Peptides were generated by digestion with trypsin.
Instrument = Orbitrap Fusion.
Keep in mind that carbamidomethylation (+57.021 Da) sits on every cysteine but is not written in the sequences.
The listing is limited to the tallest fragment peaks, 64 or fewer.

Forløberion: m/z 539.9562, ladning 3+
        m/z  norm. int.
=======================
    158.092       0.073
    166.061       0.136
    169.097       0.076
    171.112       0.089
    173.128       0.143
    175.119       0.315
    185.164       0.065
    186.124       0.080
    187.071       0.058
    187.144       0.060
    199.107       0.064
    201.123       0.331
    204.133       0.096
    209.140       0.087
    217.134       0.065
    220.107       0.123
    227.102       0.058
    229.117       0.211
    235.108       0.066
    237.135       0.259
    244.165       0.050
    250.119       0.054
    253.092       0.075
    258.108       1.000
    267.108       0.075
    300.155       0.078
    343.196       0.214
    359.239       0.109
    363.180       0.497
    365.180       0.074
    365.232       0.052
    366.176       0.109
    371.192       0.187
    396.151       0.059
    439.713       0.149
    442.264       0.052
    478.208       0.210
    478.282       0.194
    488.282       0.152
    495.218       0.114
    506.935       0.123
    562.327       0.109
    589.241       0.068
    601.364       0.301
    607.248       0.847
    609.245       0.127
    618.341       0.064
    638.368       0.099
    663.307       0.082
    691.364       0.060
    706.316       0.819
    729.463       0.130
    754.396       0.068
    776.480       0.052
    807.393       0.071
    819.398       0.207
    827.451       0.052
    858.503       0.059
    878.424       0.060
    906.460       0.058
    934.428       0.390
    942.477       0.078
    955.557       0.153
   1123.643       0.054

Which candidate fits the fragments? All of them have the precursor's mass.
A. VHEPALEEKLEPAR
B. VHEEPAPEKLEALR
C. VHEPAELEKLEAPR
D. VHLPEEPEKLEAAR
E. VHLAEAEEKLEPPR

B. How many b and y ions does each candidate match? 4 for A, 16 for B, 7 for C, 3 for D and 3 for E.

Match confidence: 99%
Peak identities: 175.119 y1, 601.364 y5, 237.135 b2, 478.282 y8^2, 955.557 y8, 488.282 y4, 729.463 y6, 506.935 y13^3, 495.218 b4, 562.327 y10^2, 366.176 b3, 359.239 y3, 209.140 a2, 663.307 b6, 158.092 y1-17, 691.364 y12^2, 858.503 y7, 396.151 HEE internal, 1123.643 y10, 365.232 y6^2, 442.264 KLEA internal
Likely interfering peptide: AADLVEDGMR, charge 2, m/z 538.75; its peaks: 258.108 b3, 363.180 y3, 371.192 b4, 478.208 y4, 607.248 y5, 706.316 y6, 819.398 y7, 934.428 y8